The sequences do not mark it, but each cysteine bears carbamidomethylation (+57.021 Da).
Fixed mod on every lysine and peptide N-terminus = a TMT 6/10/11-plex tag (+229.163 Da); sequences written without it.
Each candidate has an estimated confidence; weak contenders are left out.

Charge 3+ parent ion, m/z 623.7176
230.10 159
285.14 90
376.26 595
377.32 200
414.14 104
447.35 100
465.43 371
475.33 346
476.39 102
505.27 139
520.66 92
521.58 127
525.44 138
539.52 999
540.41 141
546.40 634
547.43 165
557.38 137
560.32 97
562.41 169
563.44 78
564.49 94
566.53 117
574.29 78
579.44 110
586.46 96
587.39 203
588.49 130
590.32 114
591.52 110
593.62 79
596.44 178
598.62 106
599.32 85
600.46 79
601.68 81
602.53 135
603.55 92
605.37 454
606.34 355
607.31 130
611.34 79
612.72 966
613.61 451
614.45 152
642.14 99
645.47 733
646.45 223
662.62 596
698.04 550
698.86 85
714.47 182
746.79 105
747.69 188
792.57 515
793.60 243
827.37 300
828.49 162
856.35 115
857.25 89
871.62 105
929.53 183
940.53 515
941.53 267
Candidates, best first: {"DLAGQIIHFVAVK": 0.99}
Calculated mass: 1868.1289 Da
Mass error: +1.1 ppm
Cleavages seen: 9 of 12
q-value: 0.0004
Protein match: Diguanylate cyclase/phosphodiesterase with PAS/PAC sensor(S) (Synpcc7942_1859, Q31M30)
Location: 456-468
Organism: Synechococcus elongatus
Residues whose order the peaks leave open: D1-G4
Peaks accounted for:
376.26 → y1
475.33 → y2
546.40 → y3
645.47 → y4
792.57 → y5
929.53 → y6
465.43 → y6^2+
586.46 → b4
714.47 → b5
827.37 → b6
414.14 → b6^2+
940.53 → b7
539.52 → b8^2+
612.72 → b9^2+
662.62 → b10^2+
698.04 → b11^2+
747.69 → b12^2+
377.32 → y1 13C
476.39 → y2 13C
547.43 → y3 13C
646.45 → y4 13C
793.60 → y5 13C
828.49 → b6 13C
941.53 → b7 13C

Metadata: The sample comes from Synechococcus elongatus PCC 7942 = FACHB-805. Sample details: strain: PCC 7942; time: dusk; extract: insoluble pellet fraction. Proteins were proteolysed with trypsin. Peptides were fragmented with CID and the spectra were recorded on Orbitrap Fusion Lumos. Fragments were measured at unit resolution, so match them within 0.5 m/z.